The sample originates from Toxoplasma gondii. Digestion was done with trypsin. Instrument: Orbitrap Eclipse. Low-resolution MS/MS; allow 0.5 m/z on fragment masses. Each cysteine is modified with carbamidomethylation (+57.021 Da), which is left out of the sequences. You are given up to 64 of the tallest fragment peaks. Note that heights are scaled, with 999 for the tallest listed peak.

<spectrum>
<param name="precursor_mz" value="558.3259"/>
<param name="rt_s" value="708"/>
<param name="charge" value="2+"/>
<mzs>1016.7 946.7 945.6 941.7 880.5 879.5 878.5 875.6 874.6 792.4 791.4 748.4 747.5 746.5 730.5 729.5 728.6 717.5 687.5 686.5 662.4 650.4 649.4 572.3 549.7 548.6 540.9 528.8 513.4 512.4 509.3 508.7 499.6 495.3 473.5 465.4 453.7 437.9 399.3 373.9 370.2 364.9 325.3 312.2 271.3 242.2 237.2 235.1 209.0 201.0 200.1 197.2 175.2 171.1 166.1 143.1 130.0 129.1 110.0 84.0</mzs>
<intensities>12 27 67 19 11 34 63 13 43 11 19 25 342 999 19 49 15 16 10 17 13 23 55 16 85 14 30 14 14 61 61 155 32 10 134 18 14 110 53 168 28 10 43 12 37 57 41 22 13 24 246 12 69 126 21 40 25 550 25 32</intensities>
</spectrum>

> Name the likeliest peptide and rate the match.
VAAKPHLSHR
Confidence: confident
Also possible: none

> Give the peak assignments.
746.5: y6
747.5: y6 iso1
373.9: y6^2
508.7: y9^2
473.5: y8^2
171.1: b2
437.9: y7^2
549.7: precursor-H2O^2
175.2: y1
945.6: y8
512.4: y4
242.2: b3
649.4: y5
399.3: y3
729.5: y6-NH3
325.3: y5^2
874.6: y7
143.1: a2
370.2: b4
946.7: y8 iso1
110.0: Imm-H
650.4: y5 iso1
730.5: y6-NH3 iso1
717.5: b7
513.4: y4 iso1
875.6: y7 iso1
312.2: y2

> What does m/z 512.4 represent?
m/z: 512.4 | Ion: y4 | Description: the last 4 residues (LSHR), charge 1+

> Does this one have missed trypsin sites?
No missed sites.